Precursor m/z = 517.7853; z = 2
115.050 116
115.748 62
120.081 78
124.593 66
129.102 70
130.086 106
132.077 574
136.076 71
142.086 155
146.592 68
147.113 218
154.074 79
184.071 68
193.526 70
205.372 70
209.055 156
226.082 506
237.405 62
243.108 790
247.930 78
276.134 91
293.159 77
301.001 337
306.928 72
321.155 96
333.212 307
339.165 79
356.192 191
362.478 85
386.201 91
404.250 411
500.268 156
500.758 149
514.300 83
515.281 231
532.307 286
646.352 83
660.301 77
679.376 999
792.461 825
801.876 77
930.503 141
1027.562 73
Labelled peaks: y1 at 147.11, y2 at 333.21, y3 at 404.25, y4 at 532.31, y5 at 679.38, y6 at 792.46, b2 at 243.11, b3 at 356.19, y1-18 at 129.10, y1-17 at 130.09, y4-18 at 514.30, y4-17 at 515.28, b2-17 at 226.08, b3-17 at 339.17, int FQ at 276.13, int QAK(+58.01) at 386.20, immonium F at 120.08
Peptide candidates: {"NQLFQAK(+58.01)K": 0.75}
Precursor neutral mass: 1033.556 Da

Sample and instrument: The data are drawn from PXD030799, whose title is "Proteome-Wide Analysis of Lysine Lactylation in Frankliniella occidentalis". The sample material stems from Frankliniella sp. BIOUG14947-G11. Digestion: trypsin. Instrument: Q Exactive HF, HCD.